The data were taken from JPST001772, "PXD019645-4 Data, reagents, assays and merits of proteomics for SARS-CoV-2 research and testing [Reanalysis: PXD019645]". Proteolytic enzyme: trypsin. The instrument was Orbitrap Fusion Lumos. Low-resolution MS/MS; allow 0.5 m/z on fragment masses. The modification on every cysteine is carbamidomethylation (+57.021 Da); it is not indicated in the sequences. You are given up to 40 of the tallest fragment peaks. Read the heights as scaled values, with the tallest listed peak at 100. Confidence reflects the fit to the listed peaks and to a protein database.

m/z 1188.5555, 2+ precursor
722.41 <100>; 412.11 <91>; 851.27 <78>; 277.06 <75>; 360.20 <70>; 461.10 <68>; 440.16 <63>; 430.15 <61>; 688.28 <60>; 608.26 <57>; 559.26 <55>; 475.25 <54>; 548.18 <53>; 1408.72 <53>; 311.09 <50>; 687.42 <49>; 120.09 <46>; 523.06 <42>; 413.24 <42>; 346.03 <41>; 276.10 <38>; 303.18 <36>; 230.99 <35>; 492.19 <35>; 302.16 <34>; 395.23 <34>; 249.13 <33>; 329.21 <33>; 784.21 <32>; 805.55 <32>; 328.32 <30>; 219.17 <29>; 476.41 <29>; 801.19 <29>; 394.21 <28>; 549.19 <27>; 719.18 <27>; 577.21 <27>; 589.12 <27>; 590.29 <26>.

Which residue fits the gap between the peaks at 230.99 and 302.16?
Between the peaks lies a gap of 71.17, matching alanine (A), for which the residue mass is 71.04.

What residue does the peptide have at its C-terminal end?
K = lysine.

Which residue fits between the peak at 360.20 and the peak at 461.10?
Delta = 100.90; match: threonine (T) (residue mass 101.05).

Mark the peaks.
120.09,Imm-F
230.99,b2
302.16,b3
303.18,y3
360.20,y4
412.11,b5-H2O
430.15,b5
461.10,y5
559.26,b6-H2O
577.21,b6
608.26,y6
688.28,b7-H2O
722.41,y7
851.27,y8
1408.72,y13

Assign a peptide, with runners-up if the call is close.
- TEAGAFEYVPDPTFENFTGGVK (confidence 99%)